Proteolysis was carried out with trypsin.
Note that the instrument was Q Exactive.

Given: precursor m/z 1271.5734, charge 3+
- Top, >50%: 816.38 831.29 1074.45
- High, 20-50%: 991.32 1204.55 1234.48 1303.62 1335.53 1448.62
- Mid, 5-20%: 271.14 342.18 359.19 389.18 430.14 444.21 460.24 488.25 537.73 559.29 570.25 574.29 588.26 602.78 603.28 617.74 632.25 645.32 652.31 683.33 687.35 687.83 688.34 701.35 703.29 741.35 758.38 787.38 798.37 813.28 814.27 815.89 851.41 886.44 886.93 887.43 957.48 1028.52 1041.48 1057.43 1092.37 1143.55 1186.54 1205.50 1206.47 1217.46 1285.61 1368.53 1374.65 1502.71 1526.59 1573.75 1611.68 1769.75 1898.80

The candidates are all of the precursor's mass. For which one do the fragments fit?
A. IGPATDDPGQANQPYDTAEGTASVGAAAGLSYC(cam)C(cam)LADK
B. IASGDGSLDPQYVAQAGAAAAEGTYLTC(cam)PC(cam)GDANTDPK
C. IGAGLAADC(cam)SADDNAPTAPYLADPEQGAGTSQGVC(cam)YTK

Option B. b and y ions matched in the spectrum: 1 for A, 23 for B and 0 for C.

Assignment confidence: almost certain
Matched peaks: AQA internal (271.14) | y3 (359.19) | PQY internal (389.18) | PC(cam)GD internal (430.14) | b5 (444.21) | y4 (460.24) | PQYV internal (488.25) | y10^2 (537.73) | PQYVA internal (559.29) | b7-H2O (570.25) | y5 (574.29) | b7 (588.26) | y11^2 (617.74) | y6 (645.32) | b8-H2O (683.33) | PQYVAQ internal (687.35) | b8 (701.35) | b9-H2O (798.37) | b9 (816.38) | b11 (1041.48) | y10-NH3 (1057.43) | y10 (1074.45) | b12-H2O (1186.54) | b12 (1204.55) | y11-NH3 (1217.46) | y11 (1234.48) | b13-H2O (1285.61) | b13 (1303.62) | y12 (1335.53) | b14 (1374.65) | y13 (1448.62) | b15 (1502.71) | b16 (1573.75) | y14 (1611.68) | y16 (1769.75) | y17 (1898.80)